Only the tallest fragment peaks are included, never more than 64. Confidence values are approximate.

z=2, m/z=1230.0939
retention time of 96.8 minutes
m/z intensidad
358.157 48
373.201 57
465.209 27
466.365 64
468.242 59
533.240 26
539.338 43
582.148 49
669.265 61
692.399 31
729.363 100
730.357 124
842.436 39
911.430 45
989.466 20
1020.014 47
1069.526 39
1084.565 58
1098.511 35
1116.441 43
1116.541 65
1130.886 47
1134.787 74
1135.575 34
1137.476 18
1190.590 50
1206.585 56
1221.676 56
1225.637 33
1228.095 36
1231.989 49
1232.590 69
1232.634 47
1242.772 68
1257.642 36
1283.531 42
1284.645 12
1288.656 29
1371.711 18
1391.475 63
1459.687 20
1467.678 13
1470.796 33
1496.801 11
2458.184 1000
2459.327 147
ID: TQFPESWLWAEEILPVC[+57.0215]PEK (0.90)
Error: -5.9 ppm | Intensity explained: 10% | Bond coverage: 7 of 19 | Order not fixed by the main ion series: T1-L8, A10-E11, E12-I13, P15-V16, P18-K20
What each peak is: y3 373.201; y4 533.240; y6 729.363; y7 842.436; b8 989.466; y9 1084.565; y11 1284.645

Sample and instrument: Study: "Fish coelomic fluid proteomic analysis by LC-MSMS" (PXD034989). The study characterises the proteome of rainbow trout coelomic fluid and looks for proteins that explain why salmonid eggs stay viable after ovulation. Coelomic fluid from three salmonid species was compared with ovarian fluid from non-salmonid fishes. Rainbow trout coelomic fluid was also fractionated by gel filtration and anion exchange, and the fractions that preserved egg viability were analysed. Enzyme used for proteolysis: trypsin. These spectra were measured on timsTOF Pro.